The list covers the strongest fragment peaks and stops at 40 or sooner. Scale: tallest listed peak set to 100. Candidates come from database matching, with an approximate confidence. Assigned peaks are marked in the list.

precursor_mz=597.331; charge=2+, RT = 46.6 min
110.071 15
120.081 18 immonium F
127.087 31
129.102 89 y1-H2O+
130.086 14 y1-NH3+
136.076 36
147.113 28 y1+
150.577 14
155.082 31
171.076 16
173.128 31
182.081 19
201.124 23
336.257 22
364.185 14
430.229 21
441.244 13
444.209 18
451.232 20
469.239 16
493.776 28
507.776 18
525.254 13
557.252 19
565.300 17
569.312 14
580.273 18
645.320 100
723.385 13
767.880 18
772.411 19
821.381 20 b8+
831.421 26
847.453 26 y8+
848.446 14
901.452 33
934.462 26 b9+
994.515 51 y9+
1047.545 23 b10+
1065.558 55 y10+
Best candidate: KAFGQSSDLLK
Assignment confidence: confident, 99%
Other candidates: none
Chemical formula: C53H88N14O17
Theoretical neutral mass: 1192.6452 Da
Precursor neutral mass: 1192.647 Da
Order taken from the database: G4-D8

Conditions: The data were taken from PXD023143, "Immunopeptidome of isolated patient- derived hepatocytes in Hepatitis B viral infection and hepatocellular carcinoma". The sample was prepared from Homo sapiens. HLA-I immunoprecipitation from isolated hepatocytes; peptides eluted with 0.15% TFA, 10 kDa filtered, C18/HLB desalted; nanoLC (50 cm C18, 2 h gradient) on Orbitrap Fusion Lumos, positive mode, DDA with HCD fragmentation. Conditions of this sample: extract: HLA-I bound peptides (immunoprecipitation). Digestion: none; peptides measured without protease treatment. Peptides were fragmented with HCD and the spectra were recorded on Orbitrap Fusion Lumos.